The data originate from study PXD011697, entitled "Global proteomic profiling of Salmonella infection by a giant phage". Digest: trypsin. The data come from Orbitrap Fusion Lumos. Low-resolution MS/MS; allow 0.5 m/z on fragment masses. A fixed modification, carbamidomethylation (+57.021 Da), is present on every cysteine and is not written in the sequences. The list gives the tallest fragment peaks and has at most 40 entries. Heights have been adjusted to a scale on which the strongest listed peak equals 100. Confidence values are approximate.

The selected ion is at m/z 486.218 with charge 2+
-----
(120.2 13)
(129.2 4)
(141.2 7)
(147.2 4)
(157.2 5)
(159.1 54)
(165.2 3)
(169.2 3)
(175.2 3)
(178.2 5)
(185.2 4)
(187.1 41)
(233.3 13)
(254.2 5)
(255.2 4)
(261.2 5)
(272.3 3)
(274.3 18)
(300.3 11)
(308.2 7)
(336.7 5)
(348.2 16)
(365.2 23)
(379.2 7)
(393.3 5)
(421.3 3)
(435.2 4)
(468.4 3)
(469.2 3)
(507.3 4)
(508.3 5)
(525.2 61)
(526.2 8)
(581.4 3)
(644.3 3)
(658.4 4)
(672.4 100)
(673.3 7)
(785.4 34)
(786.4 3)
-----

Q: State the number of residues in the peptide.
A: Its length is 7 residues.

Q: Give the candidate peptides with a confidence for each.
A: DALFCW(+31.99)K
Probability: 90%

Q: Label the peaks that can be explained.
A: 120.2: imm F | 129.2: y1-H2O | 147.2: y1 | 159.1: a2 | 169.2: b2-H2O | 187.1: b2 | 272.3: a3 | 300.3: b3 | 336.7: y4++ | 348.2: y2-NH3 | 365.2: y2 | 393.3: y5++ | 507.3: y3-H2O | 508.3: y3-NH3 | 525.2: y3 | 526.2: y3 13C | 672.4: y4 | 673.3: y4 13C | 785.4: y5 | 786.4: y5 13C